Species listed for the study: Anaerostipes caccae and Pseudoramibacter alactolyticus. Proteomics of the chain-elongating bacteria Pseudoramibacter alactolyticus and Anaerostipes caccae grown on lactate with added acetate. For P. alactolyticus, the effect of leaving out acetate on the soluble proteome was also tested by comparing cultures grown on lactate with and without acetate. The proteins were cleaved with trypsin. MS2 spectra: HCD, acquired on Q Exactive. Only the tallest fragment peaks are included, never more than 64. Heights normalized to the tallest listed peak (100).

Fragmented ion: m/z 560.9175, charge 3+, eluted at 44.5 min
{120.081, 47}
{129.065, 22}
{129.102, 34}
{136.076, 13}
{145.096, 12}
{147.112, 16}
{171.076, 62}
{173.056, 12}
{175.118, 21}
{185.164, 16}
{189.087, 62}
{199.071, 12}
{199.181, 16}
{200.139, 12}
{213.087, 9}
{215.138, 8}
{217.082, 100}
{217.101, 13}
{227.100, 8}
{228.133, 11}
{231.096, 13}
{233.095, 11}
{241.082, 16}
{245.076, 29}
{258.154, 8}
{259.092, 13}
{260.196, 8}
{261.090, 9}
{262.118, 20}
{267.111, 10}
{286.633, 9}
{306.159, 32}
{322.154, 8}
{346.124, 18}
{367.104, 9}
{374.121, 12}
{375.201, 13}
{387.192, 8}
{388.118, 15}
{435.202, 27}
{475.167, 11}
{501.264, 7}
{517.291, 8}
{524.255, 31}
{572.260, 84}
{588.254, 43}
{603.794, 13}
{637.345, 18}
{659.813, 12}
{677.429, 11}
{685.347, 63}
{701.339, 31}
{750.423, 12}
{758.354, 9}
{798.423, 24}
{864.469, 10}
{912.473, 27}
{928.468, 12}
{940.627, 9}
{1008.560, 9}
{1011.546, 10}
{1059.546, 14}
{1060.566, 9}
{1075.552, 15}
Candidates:
#1 TDEEM(ox)FNLIHEMR 99%
Mods: oxidation on M5 | Calculated mass: 1679.7283 Da | Mass error: +1.4 ppm | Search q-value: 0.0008 | Stretches of unproven order: T1-D2
Interpreted peaks:
217.08	b2
572.26	y4
685.35	y5
189.09	a2
120.08	F immonium
306.16	y2
245.08	int(DE)
912.47	y7
435.20	y3
798.42	y6
175.12	y1
262.12	int(FN)
346.12	b3
241.08	int(EE-H2O)
1059.55	y8
259.09	int(EE)
231.10	int(EE-CO)
603.79	y9^2
375.20	int(FNL)
374.12	int(DEE)
200.14	int(NL-CO)
199.07	b2-H2O
228.13	int(NL)
475.17	b4
233.10	int(EM-CO)
267.11	int(HE)
261.09	int(EM)
286.63	y4^2